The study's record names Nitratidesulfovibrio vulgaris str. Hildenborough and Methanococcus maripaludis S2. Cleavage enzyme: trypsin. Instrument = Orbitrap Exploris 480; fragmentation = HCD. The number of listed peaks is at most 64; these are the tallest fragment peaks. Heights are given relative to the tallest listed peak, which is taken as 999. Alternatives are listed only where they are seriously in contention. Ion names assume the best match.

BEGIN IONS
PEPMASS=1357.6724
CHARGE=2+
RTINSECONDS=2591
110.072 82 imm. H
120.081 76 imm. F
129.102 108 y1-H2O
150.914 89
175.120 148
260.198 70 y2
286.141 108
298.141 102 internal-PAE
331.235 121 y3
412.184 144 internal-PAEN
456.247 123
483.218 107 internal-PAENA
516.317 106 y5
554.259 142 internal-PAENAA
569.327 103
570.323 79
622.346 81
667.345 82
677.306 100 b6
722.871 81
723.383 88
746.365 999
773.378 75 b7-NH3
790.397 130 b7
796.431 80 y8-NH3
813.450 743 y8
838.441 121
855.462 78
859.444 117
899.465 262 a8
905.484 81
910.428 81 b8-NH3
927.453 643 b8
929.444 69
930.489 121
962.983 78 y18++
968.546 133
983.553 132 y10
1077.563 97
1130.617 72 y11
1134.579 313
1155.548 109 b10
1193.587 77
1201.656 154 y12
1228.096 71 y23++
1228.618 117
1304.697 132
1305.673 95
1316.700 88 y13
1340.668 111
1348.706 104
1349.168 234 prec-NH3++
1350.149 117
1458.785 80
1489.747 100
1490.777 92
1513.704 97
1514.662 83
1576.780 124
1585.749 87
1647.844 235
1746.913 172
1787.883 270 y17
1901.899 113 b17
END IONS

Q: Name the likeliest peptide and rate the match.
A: {"MQGFNVLHPMGWDAFGLPAENAAIK": 0.99}
Another precursor seems to contribute: GEVIGINTAIVASGQGIGFAIPSNMAAR (2+, m/z 1357.73): y1 at 175.120, b3 at 286.141, b5 at 456.247, b6 at 569.327, y7 at 746.365, b9 at 855.462, y8 at 859.444, y9 at 930.489, b10 at 968.546, y11 at 1134.579